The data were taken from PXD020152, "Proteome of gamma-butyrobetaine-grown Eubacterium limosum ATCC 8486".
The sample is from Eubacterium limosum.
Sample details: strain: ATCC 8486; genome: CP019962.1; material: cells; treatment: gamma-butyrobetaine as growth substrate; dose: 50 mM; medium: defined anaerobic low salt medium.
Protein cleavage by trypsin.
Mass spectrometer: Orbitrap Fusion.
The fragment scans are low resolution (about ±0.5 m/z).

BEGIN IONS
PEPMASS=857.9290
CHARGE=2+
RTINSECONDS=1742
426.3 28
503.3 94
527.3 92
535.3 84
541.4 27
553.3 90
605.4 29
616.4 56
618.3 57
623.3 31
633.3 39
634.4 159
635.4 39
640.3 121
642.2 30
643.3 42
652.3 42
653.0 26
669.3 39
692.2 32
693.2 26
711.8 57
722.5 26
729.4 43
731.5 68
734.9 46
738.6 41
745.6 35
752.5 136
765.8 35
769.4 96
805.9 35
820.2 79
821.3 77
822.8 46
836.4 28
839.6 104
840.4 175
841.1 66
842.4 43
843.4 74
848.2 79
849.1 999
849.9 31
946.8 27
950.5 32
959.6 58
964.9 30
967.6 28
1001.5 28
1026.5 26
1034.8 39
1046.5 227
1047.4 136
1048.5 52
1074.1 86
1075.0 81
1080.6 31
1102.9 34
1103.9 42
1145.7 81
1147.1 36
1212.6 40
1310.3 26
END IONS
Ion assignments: 849.1 -> precursor-H2O^2; 1046.5 -> y9; 1047.4 -> y9 M+1; 503.3 -> y4; 553.3 -> b6-NH3; 1145.7 -> y10; 843.4 -> y7-NH3; 731.5 -> y6; 959.6 -> y8; 618.3 -> y5; 842.4 -> y7-H2O; 1212.6 -> b12; 669.3 -> b7; 1080.6 -> b11-NH3; 967.6 -> b10-NH3
Best candidate: QPEGGTVSVELDLNEK
ID confidence: confident
Matched intensity: 44%; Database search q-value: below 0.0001; Order taken from the database: Q1-T6, V9-E10, L13-K16